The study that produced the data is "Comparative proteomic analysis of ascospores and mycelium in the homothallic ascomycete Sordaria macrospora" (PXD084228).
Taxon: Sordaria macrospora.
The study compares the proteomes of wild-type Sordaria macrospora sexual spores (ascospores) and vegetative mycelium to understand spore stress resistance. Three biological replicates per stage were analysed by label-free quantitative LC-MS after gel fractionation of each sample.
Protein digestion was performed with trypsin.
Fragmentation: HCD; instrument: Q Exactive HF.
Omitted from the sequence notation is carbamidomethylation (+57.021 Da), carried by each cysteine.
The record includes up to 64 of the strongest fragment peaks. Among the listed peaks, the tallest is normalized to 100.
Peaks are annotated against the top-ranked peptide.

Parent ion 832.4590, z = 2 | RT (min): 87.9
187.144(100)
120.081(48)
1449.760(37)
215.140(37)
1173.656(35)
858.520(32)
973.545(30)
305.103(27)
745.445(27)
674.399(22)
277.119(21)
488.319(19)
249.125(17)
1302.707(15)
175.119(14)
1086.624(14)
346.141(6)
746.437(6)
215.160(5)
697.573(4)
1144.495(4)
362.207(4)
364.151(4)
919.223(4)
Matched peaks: imm. F = 120.081 | y1 = 175.119 | a2 = 187.144 | b2 = 215.140 | internal-FE-CO = 249.125 | internal-FE = 277.119 | internal-FES-H2O = 346.141 | b3 = 362.207 | internal-FES = 364.151 | y4 = 488.319 | y5 = 674.399 | y6 = 745.445 | y7 = 858.520 | y8 = 973.545 | y9 = 1086.624 | y10 = 1173.656 | y11 = 1302.707 | y12 = 1449.760
Best match: TIFESLDLAWSLLR
Chance of being right: 99%
PTMs: none
Calculated monoisotopic mass: 1662.8981 Da
Precursor error: +3.2 ppm
Bond coverage: 10 of 13
Source protein: Vacuolar proton pump subunit B (SMACR_06242, A0A8S8ZRD6)
Protein positions: 447-460
Protein's organism: Sordaria macrospora
Neutral mass: 1662.903 Da